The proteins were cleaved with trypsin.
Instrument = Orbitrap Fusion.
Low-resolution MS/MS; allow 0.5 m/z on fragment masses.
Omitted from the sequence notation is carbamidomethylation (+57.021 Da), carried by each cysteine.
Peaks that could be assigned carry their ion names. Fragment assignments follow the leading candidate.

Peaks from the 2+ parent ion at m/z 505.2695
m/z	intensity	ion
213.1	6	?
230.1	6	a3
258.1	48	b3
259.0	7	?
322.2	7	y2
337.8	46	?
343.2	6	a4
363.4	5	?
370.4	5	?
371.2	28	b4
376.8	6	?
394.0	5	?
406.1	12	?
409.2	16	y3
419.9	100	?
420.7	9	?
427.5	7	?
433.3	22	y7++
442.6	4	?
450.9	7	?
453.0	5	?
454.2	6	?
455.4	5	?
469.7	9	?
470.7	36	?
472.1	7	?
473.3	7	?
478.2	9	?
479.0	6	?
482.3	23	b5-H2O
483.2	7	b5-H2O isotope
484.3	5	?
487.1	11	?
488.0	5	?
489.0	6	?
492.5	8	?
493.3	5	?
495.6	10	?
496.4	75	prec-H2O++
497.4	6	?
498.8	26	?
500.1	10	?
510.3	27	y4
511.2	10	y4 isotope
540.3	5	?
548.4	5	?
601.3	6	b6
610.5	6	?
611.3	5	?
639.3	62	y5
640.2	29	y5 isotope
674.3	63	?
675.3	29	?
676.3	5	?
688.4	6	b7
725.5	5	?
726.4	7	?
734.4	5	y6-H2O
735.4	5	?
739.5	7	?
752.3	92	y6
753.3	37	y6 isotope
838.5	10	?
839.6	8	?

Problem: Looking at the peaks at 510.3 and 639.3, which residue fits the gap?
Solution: The spacing of 129.0 matches glutamate (E), whose residue mass is 129.0.

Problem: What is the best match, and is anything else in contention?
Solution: SGILETSFR
Conf.: 99%

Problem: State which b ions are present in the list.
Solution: b3, b4, b6 and b7.

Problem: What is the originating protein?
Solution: Ketol-acid reductoisomerase (NADP(+)) (ilvC, A0A0U3G7G1), residues 177 to 185.